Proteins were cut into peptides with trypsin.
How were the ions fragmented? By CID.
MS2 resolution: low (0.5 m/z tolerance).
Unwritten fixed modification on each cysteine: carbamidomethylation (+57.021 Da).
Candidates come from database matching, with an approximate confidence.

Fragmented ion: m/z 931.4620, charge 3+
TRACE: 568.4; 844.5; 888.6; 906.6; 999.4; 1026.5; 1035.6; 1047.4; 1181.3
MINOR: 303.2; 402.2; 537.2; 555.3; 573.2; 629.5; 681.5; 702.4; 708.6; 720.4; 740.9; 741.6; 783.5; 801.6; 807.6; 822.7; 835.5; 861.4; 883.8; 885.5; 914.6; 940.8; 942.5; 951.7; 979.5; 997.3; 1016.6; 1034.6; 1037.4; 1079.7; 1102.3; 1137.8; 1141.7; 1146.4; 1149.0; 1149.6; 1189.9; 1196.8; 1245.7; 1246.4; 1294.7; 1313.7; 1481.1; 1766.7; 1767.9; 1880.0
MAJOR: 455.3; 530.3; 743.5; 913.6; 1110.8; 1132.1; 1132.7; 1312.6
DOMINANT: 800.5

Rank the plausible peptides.
ETALSAFDAQDYPLEDLIGNVQVQR
Estimated confidence: very strong, 99%

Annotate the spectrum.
{"y2": 303.2, "y3": 402.2, "y4": 530.3, "b6-H2O": 555.3, "b6": 573.2, "y5": 629.5, "b7-H2O": 702.4, "b7": 720.4, "y13²⁺": 740.9, "y6": 743.5, "y7-NH3": 783.5, "y7": 800.5, "y7 iso1": 801.6, "y14²⁺": 822.7, "b8": 835.5, "b9": 906.6, "y8": 913.6, "y8 iso1": 914.6, "b17²⁺": 940.8, "y17²⁺": 979.5, "b18²⁺": 997.3, "b19-H2O²⁺ or b10-H2O": 1016.6, "y9": 1026.5, "b10": 1034.6, "b10 iso1": 1035.6, "y18²⁺": 1037.4, "y19²⁺": 1110.8, "b21²⁺": 1132.1, "y10": 1141.7, "y20²⁺": 1146.4, "b11": 1149.6, "y21²⁺": 1189.9, "b23²⁺": 1245.7, "y22²⁺": 1246.4, "b12-H2O": 1294.7, "b12": 1312.6, "b12 iso1": 1313.7, "b16": 1766.7, "b16 iso1": 1767.9, "b17": 1880.0}

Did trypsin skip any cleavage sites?
No, none.

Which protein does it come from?
Surfactin synthase subunit 1 (srfAA, P27206), residues 2400 to 2424.